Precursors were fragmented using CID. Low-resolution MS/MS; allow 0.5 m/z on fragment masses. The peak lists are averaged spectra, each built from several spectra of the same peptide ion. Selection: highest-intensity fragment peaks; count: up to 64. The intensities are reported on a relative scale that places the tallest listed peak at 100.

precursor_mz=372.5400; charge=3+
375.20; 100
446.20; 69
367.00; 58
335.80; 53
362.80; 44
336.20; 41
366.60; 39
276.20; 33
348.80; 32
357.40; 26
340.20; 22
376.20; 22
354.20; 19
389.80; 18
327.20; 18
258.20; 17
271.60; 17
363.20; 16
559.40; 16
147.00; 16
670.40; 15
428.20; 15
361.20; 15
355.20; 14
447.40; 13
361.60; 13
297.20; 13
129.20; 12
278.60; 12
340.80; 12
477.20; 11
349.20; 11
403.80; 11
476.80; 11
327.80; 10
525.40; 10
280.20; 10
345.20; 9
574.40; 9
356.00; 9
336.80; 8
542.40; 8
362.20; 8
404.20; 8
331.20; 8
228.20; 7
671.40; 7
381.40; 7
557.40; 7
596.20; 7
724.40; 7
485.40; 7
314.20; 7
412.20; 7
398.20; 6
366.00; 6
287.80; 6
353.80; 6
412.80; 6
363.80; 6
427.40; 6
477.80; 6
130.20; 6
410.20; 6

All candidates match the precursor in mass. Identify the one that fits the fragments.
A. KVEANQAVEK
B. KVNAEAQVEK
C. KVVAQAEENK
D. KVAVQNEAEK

A fits best.

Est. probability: 0.99
Assignments: y1 at 147.00, b2 at 228.20, y2-H2O at 258.20, b5 2+ at 271.60, y2 at 276.20, y5 2+ at 287.80, b6 2+ at 335.80, b3-NH3 at 340.20, p-H2O 3+ at 366.60, y3 at 375.20, y3 iso1 at 376.20, b4-H2O at 410.20, b4 at 428.20, y4 at 446.20, y4 iso1 at 447.40, b5 at 542.40, y5 at 574.40, b6 at 670.40, b6 iso1 at 671.40